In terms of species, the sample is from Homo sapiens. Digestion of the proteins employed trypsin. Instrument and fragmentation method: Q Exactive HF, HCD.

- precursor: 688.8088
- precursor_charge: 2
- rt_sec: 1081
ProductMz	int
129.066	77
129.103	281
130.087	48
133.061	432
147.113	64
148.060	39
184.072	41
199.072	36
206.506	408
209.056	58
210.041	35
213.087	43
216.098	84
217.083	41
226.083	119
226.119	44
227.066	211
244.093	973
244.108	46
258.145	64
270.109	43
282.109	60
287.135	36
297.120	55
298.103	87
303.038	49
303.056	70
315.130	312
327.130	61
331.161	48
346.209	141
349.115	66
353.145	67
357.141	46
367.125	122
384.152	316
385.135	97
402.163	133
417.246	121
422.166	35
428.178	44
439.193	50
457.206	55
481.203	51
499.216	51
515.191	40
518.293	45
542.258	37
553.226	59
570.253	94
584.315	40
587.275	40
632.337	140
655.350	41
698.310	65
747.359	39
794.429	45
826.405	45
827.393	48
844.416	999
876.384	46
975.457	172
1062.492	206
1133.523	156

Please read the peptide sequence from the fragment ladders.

The precursor at m/z 688.8088, charge 2+, has a neutral mass of 1375.603 Da.

From the C-terminus, the y series, with water plus one proton (19.018) as its origin:
y1 147.113: +128.095 = K
y3 346.209: +199.096 = a gap consistent with A + Q
y4 417.246: +71.037 = A
y5 518.293: +101.047 = T
y6 632.337: +114.044 = N
y7 747.359: +115.022 = D
y8 844.416: +97.057 = P
y9 975.457: +131.041 = M
y10 1062.492: +87.035 = S
y11 1133.523: +71.031 = A
What remains between the final y ion and the whole peptide (MH+)? 243.09 = a gap consistent with D + Q, or E + N, or G + W

b ladder as read from the N-terminus, with a proton (1.007) as the base:
b2 244.093: +243.086 = a gap consistent with D + Q, or E + N, or G + W
b3 315.130: +71.037 = A
b4 402.163: +87.033 = S

The steps fix <gap 243.086>ASMPDNTA<gap 199.096>K, where a mass stands for residues that they leave open.

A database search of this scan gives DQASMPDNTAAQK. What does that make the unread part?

DQ accounts for the 243.086 gap (calc. 243.086).
AQ accounts for the 199.096 gap (calc. 199.096).
Whole peptide: calculated 1375.604 Da, measured 1375.603.

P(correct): 99%
Fragment assignments:
147.113 → y1
346.209 → y3
417.246 → y4
518.293 → y5
632.337 → y6
747.359 → y7
844.416 → y8
975.457 → y9
1062.492 → y10
1133.523 → y11
244.093 → b2
315.130 → b3
402.163 → b4
129.103 → y1-H2O
130.087 → y1-NH3
258.145 → y2-NH3
826.405 → y8-H2O
827.393 → y8-NH3
226.083 → b2-H2O
227.066 → b2-NH3
297.120 → b3-H2O
298.103 → b3-NH3
384.152 → b4-H2O
385.135 → b4-NH3
515.191 → b5-H2O
216.098 → a2
287.135 → a3
213.087 → internal-PD
327.130 → internal-PDN
428.178 → internal-PDNT
499.216 → internal-PDNTA
570.253 → internal-PDNTAA